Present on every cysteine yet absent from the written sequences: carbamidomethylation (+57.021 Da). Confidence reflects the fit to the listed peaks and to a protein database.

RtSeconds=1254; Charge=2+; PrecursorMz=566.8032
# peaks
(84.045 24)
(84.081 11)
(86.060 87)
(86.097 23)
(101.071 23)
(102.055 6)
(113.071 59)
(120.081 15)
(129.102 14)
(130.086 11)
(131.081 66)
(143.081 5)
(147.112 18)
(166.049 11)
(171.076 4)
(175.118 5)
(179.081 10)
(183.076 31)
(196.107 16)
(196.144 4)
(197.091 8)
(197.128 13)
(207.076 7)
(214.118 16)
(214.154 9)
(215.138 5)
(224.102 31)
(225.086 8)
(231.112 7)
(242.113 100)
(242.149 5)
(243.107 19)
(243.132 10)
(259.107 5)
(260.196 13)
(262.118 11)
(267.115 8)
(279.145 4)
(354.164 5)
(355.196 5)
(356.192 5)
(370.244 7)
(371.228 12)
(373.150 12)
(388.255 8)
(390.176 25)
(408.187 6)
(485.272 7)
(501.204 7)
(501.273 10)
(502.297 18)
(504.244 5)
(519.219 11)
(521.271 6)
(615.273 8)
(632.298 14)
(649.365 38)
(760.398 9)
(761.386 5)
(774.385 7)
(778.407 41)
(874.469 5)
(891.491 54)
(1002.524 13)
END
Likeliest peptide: (ac)-AQLEFNQIK, probability 85%
Modifications: acetylation on the N-terminus
Bond coverage: 7 of 8
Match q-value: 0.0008
Observed mass: 1131.592 Da
Residues whose order the peaks leave open: A1-Q2
Ion assignments: 147.112 (y1), 260.196 (y2), 388.255 (y3), 502.297 (y4), 649.365 (y5), 778.407 (y6), 891.491 (y7), 242.113 (b2), 355.196 (b3), 129.102 (y1-H2O), 130.086 (y1-NH3), 370.244 (y3-H2O), 371.228 (y3-NH3), 485.272 (y4-NH3), 760.398 (y6-H2O), 761.386 (y6-NH3), 874.469 (y7-NH3), 1002.524 (y8-NH3), 501.273 (y8-H2O²⁺), 224.102 (b2-H2O), 225.086 (b2-NH3), 86.060 (a1), 214.118 (a2), 214.154 (internal QL-CO), 215.138 (internal LE-CO), 242.149 (internal QL), 243.107 (internal NQ), 243.132 (internal LE), 262.118 (internal FN), 356.192 (internal NQI), 390.176 (internal FNQ), 504.244 (internal LEFN), 519.219 (internal EFNQ), 84.045 (E-H2O immonium), 84.081 (K-NH3 immonium), 86.097 (L/I immonium), 101.071 (Q immonium), 102.055 (E immonium), 120.081 (F immonium)

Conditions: The sample was obtained from Mus musculus. The sample: treatment: anti-MCCA antibody pull-down. The digestion used trypsin. Recorded with HCD fragmentation (instrument: Q Exactive).